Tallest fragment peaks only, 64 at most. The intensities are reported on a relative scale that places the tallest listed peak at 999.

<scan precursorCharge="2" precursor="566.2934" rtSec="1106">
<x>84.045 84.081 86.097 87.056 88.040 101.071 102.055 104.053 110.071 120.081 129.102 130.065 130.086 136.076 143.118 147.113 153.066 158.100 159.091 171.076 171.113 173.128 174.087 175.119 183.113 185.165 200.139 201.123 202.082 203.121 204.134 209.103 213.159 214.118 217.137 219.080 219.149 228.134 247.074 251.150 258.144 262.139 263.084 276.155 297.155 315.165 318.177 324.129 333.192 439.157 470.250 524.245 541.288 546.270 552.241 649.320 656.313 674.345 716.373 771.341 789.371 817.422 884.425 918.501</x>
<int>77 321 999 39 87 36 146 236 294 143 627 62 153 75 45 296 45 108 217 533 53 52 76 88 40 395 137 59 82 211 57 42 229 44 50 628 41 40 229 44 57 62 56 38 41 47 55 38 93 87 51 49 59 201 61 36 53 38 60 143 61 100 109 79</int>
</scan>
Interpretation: NSLTGLPMGGGK [confident]
Precursor error: -2.8 ppm; Protein match: Glutamate dehydrogenase (Cthe_0374, A3DCD3); Protein positions: 114-125
Labelled peaks:
immonium K-NH3 84.081
immonium L/I 86.097
a1 87.056
immonium M 104.053
y1-H2O 129.102
y1-NH3 130.086
y1 147.113
a2 174.087
b2 202.082
y2 204.134
b3-H2O 297.155
b3 315.165
y4 318.177
y6 546.270
y8 716.373
y9 817.422

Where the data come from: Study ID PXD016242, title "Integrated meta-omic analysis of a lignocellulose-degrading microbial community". Enzyme used for proteolysis: trypsin. The mass spectrometer used was Q Exactive, with HCD as the fragmentation method.